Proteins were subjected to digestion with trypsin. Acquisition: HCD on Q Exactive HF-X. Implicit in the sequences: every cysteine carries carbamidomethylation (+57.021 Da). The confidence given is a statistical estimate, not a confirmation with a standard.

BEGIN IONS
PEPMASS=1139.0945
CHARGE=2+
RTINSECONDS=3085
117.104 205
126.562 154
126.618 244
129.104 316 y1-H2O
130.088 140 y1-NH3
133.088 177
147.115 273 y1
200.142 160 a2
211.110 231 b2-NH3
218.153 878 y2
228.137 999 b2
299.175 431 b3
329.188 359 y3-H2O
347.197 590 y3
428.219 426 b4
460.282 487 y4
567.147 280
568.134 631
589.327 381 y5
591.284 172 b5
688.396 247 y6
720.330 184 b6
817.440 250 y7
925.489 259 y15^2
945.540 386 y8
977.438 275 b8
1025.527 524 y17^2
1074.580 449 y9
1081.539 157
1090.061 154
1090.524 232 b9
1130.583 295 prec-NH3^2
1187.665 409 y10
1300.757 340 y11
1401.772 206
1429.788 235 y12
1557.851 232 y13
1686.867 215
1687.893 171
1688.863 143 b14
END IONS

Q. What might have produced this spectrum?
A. VQAEYEQELLEKEVEIEAK
Estimated confidence: confident, 99%

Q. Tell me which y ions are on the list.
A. y1, y2, y3, y4, y5, y6, y7, y8, y9, y10, y11, y12, y13, y15 and y17.

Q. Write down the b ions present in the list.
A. b2, b3, b4, b5, b6, b8, b9 and b14.

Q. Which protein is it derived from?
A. Lipopolysaccharide assembly protein LapA domain-containing protein (RAK27_05810, A0AAW9JXE9, Carnobacterium maltaromaticum), residues 92 to 110.

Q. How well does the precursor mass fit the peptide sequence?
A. With a calculated m/z of 1139.0785, the error comes to +14.1 ppm.